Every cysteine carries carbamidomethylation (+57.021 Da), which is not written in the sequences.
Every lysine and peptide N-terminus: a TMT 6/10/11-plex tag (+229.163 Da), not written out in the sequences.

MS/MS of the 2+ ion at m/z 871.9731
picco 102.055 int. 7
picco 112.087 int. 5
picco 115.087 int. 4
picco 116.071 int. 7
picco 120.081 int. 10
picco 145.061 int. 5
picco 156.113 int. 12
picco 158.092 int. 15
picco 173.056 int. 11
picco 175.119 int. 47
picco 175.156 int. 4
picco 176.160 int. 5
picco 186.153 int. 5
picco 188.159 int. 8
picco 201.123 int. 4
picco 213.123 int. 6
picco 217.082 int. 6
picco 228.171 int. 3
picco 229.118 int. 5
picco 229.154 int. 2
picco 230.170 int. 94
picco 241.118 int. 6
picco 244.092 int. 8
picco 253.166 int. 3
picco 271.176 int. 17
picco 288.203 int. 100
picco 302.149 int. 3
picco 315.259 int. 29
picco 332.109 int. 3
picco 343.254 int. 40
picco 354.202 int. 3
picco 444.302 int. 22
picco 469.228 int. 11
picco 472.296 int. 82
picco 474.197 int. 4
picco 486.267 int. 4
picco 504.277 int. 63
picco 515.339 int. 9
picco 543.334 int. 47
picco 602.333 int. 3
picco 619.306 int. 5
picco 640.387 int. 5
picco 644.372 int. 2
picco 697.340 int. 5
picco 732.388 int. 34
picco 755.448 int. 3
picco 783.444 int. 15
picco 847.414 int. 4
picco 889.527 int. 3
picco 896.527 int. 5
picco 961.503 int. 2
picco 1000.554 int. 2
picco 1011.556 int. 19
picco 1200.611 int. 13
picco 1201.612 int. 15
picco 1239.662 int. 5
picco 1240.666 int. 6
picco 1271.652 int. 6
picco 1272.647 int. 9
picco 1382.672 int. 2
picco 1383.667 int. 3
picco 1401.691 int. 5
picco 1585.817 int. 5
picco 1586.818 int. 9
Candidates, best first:
* LEAPE[+14.0157]LDLDSELR (90%)
Mods: methylation on E5
Monoisotopic mass: 1741.9301 Da
Precursor error: +0.9 ppm
Share of listed intensity explained: 86%
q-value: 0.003
Source protein: Titin (Ttn, A2ASS6)
Position in protein: 25808-25820
Neutral mass: 1741.932 Da
What each peak is: 288.203 (y2), 230.170 (whole tag), 472.296 (b2), 504.277 (y4), 543.334 (b3), 175.119 (y1), 343.254 (b1), 732.388 (y6), 315.259 (a1), 444.302 (a2), 1011.556 (b7), 271.176 (y2-NH3), 1201.612 (y10 iso1), 783.444 (b5), 158.092 (y1-NH3), 1200.611 (y10), 469.228 (int PE[+14.0157]LD), 1272.647 (y11 iso1), 515.339 (a3), 102.055 (immonium E), 241.118 (int PE[+14.0157]), 213.123 (int PE[+14.0157]-CO), 1271.652 (y11), 217.082 (int SE), 1240.666 (b9 iso1), 896.527 (b6), 1239.662 (b9), 229.118 (int LD), 640.387 (b4), 112.087 (immonium R-NH3), 697.340 (int PE[+14.0157]LDLD), 619.306 (y5), 486.267 (y4-H2O), 201.123 (int LD-CO), 847.414 (y7), 755.448 (a5), 354.202 (int PE[+14.0157]L), 1383.667 (y12-NH3), 332.109 (int DSE), 1382.672 (y12-H2O)

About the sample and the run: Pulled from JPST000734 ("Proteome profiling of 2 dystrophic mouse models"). Species sampled: Mus musculus. Recorded for this sample: strain: C57BL/6 background; material: tibialis anterior muscle; health: mixed: healthy and Duchenne muscular dystrophy models; time: 16 weeks of age; multiplexed genotypes: wild type, mdx, mdx52 (3 mice each); fraction: IEF fraction 09. Protein cleavage by trypsin. Instrument: Q Exactive; fragmentation: HCD.